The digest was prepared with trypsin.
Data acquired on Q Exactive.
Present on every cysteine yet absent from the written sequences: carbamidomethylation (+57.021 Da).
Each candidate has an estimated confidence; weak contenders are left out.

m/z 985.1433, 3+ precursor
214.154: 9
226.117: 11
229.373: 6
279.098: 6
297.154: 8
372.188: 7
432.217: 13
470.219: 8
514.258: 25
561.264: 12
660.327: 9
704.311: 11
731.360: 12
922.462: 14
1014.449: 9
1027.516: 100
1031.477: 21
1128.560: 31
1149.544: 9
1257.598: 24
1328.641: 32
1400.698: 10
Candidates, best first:
  QLFAEYGLPVSEGYAAETPQAAVEAADR (0.90)
Elemental formula: C131H197N33O45
Calculated mass: 2952.4141 Da
Matched intensity: 81%
Backbone bonds with an ion: 9 of 27
Observed mass: 2952.408 Da
Order taken from the database: Q1-L8, P9-A15, P19-A21, A25-R28
Ion assignments:
a2 214.154
internal PQ 226.117
internal PQA 297.154
b3-NH3 372.188
y4 432.217
internal PVSEG 470.219
y10^2+ 514.258
y5 561.264
y6 660.327
y7 731.360
b8 922.462
y10 1027.516
y11 1128.560
y12 1257.598
y13 1328.641